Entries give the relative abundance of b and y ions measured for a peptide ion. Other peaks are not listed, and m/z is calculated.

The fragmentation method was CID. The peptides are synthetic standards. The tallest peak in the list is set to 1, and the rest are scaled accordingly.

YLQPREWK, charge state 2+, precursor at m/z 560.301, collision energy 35
(277.15 0.160) b2
(333.19 0.510) y2
(405.21 0.110) b3
(422.23 0.180) y6++
(478.77 0.130) y7++
(487.25 0.020) b7++
(618.34 0.010) y4
(658.37 0.020) b5
(715.39 1.000) y5
(787.41 0.850) b6
(843.45 0.390) y6
(956.53 0.020) y7
(973.49 0.160) b7

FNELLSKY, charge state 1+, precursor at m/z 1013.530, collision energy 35
(310.18 0.125) y2
(391.16 0.562) b3
(397.21 0.400) y3
(504.25 0.837) b4
(510.29 0.413) y4
(617.33 1.000) b5
(623.38 0.238) y5
(704.36 0.712) b6
(752.42 0.025) y6
(832.46 0.663) b7
(866.46 0.025) y7

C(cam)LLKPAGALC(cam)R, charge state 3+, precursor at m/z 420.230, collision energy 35
(175.12 0.020) y1
(224.62 0.060) y3++
(260.14 0.030) y4++
(274.12 0.150) b2
(288.65 0.030) y5++
(306.68 0.020) b5++
(335.15 0.170) y2
(342.20 0.090) b6++
(370.71 0.030) b7++
(372.69 0.160) y7++
(387.21 0.080) b3
(406.23 0.090) b8++
(436.74 0.190) y8++
(448.23 0.240) y3
(462.77 0.040) b9++
(493.28 1.000) y9++
(515.30 0.040) b4
(519.27 0.050) y4
(549.83 0.090) y10++
(576.29 0.120) y5
(647.33 0.020) y6
(683.39 0.040) b6
(740.41 0.020) b7
(744.38 0.240) y7
(811.45 0.030) b8

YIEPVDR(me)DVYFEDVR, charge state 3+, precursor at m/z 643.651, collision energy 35
(274.19 0.070) y2
(277.15 0.110) b2
(333.17 0.010) y5++
(406.20 0.070) b3
(414.70 0.020) y6++
(518.26 0.030) y4
(551.28 0.080) b9++
(606.80 0.020) y9++
(632.81 0.030) b10++
(665.33 0.060) y5
(706.35 0.020) b11++
(713.85 0.010) y11++
(762.38 0.790) y12++
(826.90 1.000) y13++
(828.39 0.250) y6
(883.44 0.040) y14++
(1101.56 0.010) b9

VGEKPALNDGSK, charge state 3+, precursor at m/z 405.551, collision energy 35
(157.10 0.040) b2
(260.62 0.020) y5++
(286.14 0.010) b3
(291.17 0.080) y3
(317.16 0.020) y6++
(348.21 0.040) b7++
(462.74 0.040) b9++
(465.26 0.050) y9++
(520.24 0.140) y5
(529.78 0.240) y10++
(558.29 1.000) y11++
(582.32 0.030) b6
(633.32 0.010) y6
(695.41 0.020) b7
(801.41 0.050) y8

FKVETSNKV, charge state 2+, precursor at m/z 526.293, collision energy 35
(246.18 0.020) y2
(276.17 0.420) b2
(360.22 0.020) y3
(375.24 0.210) b3
(447.26 0.060) y4
(452.76 0.180) y8++
(467.75 0.170) b8++
(504.28 0.180) b4
(548.30 0.190) y5
(605.33 0.050) b5
(677.35 0.330) y6
(692.36 0.030) b6
(776.41 1.000) y7
(806.40 0.100) b7
(904.51 0.040) y8
(934.50 0.050) b8

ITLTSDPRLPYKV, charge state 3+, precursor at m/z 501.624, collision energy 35
(215.14 0.030) b2
(310.19 0.020) y5++
(436.77 1.000) y7++
(537.80 0.030) y9++
(588.32 0.050) y10++
(631.33 0.190) b6
(644.87 0.210) y11++
(695.39 0.080) y12++

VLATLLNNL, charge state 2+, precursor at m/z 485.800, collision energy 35
(213.16 0.125) b2
(246.14 0.114) y2
(284.20 0.091) b3
(360.19 0.830) y3
(385.24 0.227) b4
(473.27 0.443) y4
(498.33 0.330) b5
(586.36 0.171) y5
(611.41 1.000) b6
(687.40 0.159) y6
(725.46 0.136) b7
(758.44 0.193) y7
(839.50 0.432) b8

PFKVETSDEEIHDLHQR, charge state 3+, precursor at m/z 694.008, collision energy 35
(245.13 0.070) b2
(303.18 0.050) y2
(351.69 0.020) b6++
(373.22 0.100) b3
(403.21 0.100) y6++
(440.24 0.090) y3
(452.72 0.010) b8++
(459.75 0.110) y7++
(472.29 0.150) b4
(517.25 0.020) b9++
(524.27 0.060) y8++
(553.32 0.180) y4
(581.77 0.040) b10++
(588.79 0.100) y9++
(601.33 0.090) b5
(638.31 0.050) b11++
(646.30 0.050) y10++
(668.35 0.210) y5
(702.38 0.020) b6
(706.84 0.020) b12++
(740.34 0.280) y12++
(764.35 0.090) b13++
(789.41 0.030) b7
(805.41 0.820) y6
(820.89 0.050) b14++
(854.40 1.000) y14++
(889.42 0.090) b15++
(904.44 0.070) b8
(918.49 0.770) y7
(953.45 0.030) b16++
(991.98 0.170) y16++
(1033.48 0.020) b9
(1047.53 0.020) y8
(1162.53 0.050) b10
(1176.58 0.020) y9
(1275.61 0.030) b11

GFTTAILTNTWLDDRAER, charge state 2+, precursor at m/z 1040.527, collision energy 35
(304.16 0.010) y2
(375.20 0.450) y3
(407.19 0.030) b4
(478.23 0.130) b5
(531.30 1.000) y4
(581.29 0.010) y9++
(591.31 0.120) b6
(638.31 0.090) y10++
(646.33 0.930) y5
(688.83 0.070) y11++
(704.40 0.140) b7
(745.37 0.260) y12++
(761.35 0.150) y6
(801.92 0.120) y13++
(805.45 0.140) b8
(837.43 0.310) y14++
(853.43 0.040) b15++
(874.44 0.120) y7
(887.96 0.180) y15++
(888.95 0.010) b16++
(919.49 0.140) b9
(938.48 0.200) y16++
(953.47 0.140) b17++
(1012.02 0.200) y17++
(1020.54 0.190) b10
(1060.52 0.080) y8
(1161.56 0.170) y9
(1206.62 0.100) b11
(1275.61 0.090) y10
(1319.70 0.110) b12
(1376.66 0.110) y11
(1434.73 0.250) b13
(1489.74 0.150) y12
(1549.75 0.150) b14
(1602.82 0.010) y13
(1705.85 0.150) b15
(1776.89 0.060) b16
(1905.93 0.660) b17

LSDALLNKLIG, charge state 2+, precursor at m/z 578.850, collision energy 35
(189.12 0.090) y2
(316.15 0.010) b3
(387.19 0.030) b4
(428.25 0.030) b8++
(430.30 0.010) y4
(484.79 0.580) b9++
(500.27 0.080) b5
(541.33 1.000) b10++
(544.35 0.070) y5
(613.36 0.070) b6
(657.43 0.080) y6
(727.40 0.030) b7
(770.51 0.020) y7
(855.49 0.070) b8
(968.58 0.850) b9